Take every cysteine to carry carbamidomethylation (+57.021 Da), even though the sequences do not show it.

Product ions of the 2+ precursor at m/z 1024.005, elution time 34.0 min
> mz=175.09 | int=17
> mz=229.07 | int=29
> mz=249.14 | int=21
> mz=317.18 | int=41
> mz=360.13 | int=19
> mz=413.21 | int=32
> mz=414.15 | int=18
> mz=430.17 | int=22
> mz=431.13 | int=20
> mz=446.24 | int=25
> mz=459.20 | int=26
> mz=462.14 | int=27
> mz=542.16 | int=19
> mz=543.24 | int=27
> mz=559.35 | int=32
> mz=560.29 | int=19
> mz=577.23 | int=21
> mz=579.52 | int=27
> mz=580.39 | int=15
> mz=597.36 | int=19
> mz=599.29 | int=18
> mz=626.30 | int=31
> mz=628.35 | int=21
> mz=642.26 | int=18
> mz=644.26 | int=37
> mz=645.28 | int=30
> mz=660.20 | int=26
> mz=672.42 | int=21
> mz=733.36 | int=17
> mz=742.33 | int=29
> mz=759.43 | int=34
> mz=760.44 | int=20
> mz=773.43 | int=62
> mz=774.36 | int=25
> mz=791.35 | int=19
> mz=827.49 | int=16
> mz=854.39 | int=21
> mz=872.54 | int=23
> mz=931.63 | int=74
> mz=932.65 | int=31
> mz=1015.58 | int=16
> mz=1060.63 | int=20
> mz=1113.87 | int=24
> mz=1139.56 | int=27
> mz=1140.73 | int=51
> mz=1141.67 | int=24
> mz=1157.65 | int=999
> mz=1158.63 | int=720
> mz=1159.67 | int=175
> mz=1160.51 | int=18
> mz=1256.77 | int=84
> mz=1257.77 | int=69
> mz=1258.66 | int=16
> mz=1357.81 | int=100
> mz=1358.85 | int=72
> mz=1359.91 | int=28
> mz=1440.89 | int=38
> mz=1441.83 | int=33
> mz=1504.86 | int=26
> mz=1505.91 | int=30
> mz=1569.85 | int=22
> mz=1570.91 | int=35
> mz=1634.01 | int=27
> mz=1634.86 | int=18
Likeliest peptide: IN[Deamidated]GQEM[Oxidation]TVPEGTTILEAAR
Chance of being right: 95%
Calculated mass: 2045.9939 Da
Share of listed intensity explained: 66%
Backbone bonds with an ion: 11 of 18
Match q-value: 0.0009
Precursor neutral mass: 2045.995 Da
Fragment matches:
> mz=175.09 | int=17 | annotation=y_1
> mz=229.07 | int=29 | annotation=unknown
> mz=249.14 | int=21 | annotation=unknown
> mz=317.18 | int=41 | annotation=y_3
> mz=360.13 | int=19 | annotation=unknown
> mz=413.21 | int=32 | annotation=unknown
> mz=414.15 | int=18 | annotation=unknown
> mz=430.17 | int=22 | annotation=unknown
> mz=431.13 | int=20 | annotation=unknown
> mz=446.24 | int=25 | annotation=y_4
> mz=459.20 | int=26 | annotation=unknown
> mz=462.14 | int=27 | annotation=unknown
> mz=542.16 | int=19 | annotation=unknown
> mz=543.24 | int=27 | annotation=b_5
> mz=559.35 | int=32 | annotation=y_5
> mz=560.29 | int=19 | annotation=unknown
> mz=577.23 | int=21 | annotation=unknown
> mz=579.52 | int=27 | annotation=y_11²⁺
> mz=580.39 | int=15 | annotation=unknown
> mz=597.36 | int=19 | annotation=unknown
> mz=599.29 | int=18 | annotation=unknown
> mz=626.30 | int=31 | annotation=unknown
> mz=628.35 | int=21 | annotation=unknown
> mz=642.26 | int=18 | annotation=unknown
> mz=644.26 | int=37 | annotation=unknown
> mz=645.28 | int=30 | annotation=unknown
> mz=660.20 | int=26 | annotation=unknown
> mz=672.42 | int=21 | annotation=y_6
> mz=733.36 | int=17 | annotation=unknown
> mz=742.33 | int=29 | annotation=unknown
> mz=759.43 | int=34 | annotation=unknown
> mz=760.44 | int=20 | annotation=unknown
> mz=773.43 | int=62 | annotation=unknown
> mz=774.36 | int=25 | annotation=unknown
> mz=791.35 | int=19 | annotation=b_7
> mz=827.49 | int=16 | annotation=unknown
> mz=854.39 | int=21 | annotation=unknown
> mz=872.54 | int=23 | annotation=unknown
> mz=931.63 | int=74 | annotation=y_9
> mz=932.65 | int=31 | annotation=y_9 13C
> mz=1015.58 | int=16 | annotation=unknown
> mz=1060.63 | int=20 | annotation=y_10
> mz=1113.87 | int=24 | annotation=unknown
> mz=1139.56 | int=27 | annotation=y_11-H2O
> mz=1140.73 | int=51 | annotation=unknown
> mz=1141.67 | int=24 | annotation=unknown
> mz=1157.65 | int=999 | annotation=y_11
> mz=1158.63 | int=720 | annotation=y_11 13C
> mz=1159.67 | int=175 | annotation=unknown
> mz=1160.51 | int=18 | annotation=unknown
> mz=1256.77 | int=84 | annotation=y_12
> mz=1257.77 | int=69 | annotation=y_12 13C
> mz=1258.66 | int=16 | annotation=unknown
> mz=1357.81 | int=100 | annotation=y_13
> mz=1358.85 | int=72 | annotation=y_13 13C
> mz=1359.91 | int=28 | annotation=unknown
> mz=1440.89 | int=38 | annotation=unknown
> mz=1441.83 | int=33 | annotation=unknown
> mz=1504.86 | int=26 | annotation=y_14
> mz=1505.91 | int=30 | annotation=y_14 13C
> mz=1569.85 | int=22 | annotation=unknown
> mz=1570.91 | int=35 | annotation=unknown
> mz=1634.01 | int=27 | annotation=unknown
> mz=1634.86 | int=18 | annotation=unknown

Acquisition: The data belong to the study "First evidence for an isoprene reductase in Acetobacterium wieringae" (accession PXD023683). Recorded for this sample: organism: enrichment culture (Acetobacterium wieringae and Comamonas sp.); material: cells; medium: H2/bicarbonate minimal medium; treatment: isoprene; time: 10 days. Enzymatic digestion was performed using trypsin. Instrument used: Orbitrap Fusion Lumos. Fragmentation used: HCD. MS2 resolution: low (0.5 m/z tolerance).